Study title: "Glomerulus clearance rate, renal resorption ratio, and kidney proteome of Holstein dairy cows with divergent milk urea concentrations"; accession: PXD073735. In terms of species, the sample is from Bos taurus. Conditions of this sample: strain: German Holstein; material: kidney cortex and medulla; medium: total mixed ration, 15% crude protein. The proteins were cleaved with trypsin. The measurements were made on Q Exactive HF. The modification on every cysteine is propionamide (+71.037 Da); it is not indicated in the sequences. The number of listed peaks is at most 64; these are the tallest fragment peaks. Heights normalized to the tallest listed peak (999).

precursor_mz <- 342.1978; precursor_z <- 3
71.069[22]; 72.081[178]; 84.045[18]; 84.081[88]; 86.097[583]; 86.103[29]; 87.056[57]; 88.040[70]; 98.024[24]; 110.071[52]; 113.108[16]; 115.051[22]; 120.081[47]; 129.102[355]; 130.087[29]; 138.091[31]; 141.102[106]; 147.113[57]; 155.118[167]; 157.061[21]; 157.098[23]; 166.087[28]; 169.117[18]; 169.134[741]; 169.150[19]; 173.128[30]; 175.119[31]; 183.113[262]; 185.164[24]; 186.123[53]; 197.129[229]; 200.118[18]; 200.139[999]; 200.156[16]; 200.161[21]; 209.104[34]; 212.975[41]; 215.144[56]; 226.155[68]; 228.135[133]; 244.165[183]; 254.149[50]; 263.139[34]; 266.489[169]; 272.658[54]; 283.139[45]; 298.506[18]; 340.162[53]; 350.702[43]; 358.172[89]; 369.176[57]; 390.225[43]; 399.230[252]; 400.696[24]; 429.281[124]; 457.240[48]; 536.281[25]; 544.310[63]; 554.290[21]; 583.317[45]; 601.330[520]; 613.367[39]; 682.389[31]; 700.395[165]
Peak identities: 147.113 y1 | 244.165 y2 | 429.281 y4 | 215.144 y4^2 | 544.310 y5 | 272.658 y5^2 | 601.330 y6 | 700.395 y7 | 350.702 y7^2 | 399.230 y8^2 | 266.489 y8^3 | 228.135 b2 | 129.102 y1-18 | 130.087 y1-17 | 226.155 y2-18 | 583.317 y6-18 | 682.389 y7-18 | 390.225 y8-18^2 | 87.056 a1 | 200.139 a2 | 157.098 internal VG | 169.134 internal PV-28 | 186.123 internal GK | 197.129 internal PV | 254.149 internal PVG | 358.172 internal GDGK | 369.176 internal PVGD | 554.290 internal PVGDGK | 72.081 V immonium | 84.081 K-17 immonium | 86.097 L/I immonium | 88.040 D immonium
ID: NLPVGDGKPK (confidence 0.99)
Molecular formula: C45H77N13O14
Monoisotopic mass: 1023.5713 Da
Precursor error: +0.3 ppm
Explained intensity: 80%
Backbone bonds with an ion: 7 of 9
Source protein: Glycine N-acyltransferase (GLYAT, Q2KIR7)
Residues: 151-160
Precursor neutral mass: 1023.572 Da